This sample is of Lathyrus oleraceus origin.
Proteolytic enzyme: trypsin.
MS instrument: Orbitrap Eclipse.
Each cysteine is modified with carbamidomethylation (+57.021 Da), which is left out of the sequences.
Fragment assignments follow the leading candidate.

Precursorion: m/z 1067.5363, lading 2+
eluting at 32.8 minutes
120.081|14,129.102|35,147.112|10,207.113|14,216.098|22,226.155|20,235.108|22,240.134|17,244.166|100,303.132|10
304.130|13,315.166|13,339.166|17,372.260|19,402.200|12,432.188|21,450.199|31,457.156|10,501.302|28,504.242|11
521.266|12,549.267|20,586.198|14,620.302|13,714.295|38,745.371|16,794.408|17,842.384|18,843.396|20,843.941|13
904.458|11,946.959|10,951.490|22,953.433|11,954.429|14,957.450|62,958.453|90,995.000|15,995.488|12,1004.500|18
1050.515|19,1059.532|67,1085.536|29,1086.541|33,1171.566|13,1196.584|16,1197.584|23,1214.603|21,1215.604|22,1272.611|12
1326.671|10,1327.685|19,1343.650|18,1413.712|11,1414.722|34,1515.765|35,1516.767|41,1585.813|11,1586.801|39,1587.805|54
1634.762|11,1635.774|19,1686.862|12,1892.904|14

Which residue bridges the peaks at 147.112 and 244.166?
Spacing 97.054 -> proline (P), residue mass 97.053.

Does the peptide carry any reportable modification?
Nope.

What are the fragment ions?
244.166 = y2, 957.450 = y8, 714.295 = internal PDEDEK, 129.102 = y1-H2O, 1086.541 = y9 13C, 450.199 = b4, 1085.536 = y9, 501.302 = y4, 1197.584 = y10-NH3 13C, 235.108 = b2, 432.188 = b4-H2O, 226.155 = y2-H2O, 549.267 = b5, 372.260 = y3, 842.384 = y7-H2O, 1196.584 = y10-NH3, 745.371 = y6, 120.081 = immonium F, 586.198 = internal PDEDE, 207.113 = a2, 315.166 = internal SQV, 620.302 = b6, 304.130 = b3-H2O, 402.200 = internal SSQV, 1413.712 = y12, 1585.813 = y14, 147.112 = y1, 303.132 = internal SSQ, 457.156 = internal PDED

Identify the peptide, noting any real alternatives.
  FSSQVATSIQKPDEDEKPK [secure]

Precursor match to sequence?
Calculated m/z 1067.5368 implies an error of -0.4 ppm.

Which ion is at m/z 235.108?
That's b2 at m/z 235.108, in other words the first 2 residues (FS), charge 1+.

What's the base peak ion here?
The peak at m/z 244.166 is the ion y2, which here means the last 2 residues (PK), charge 1+.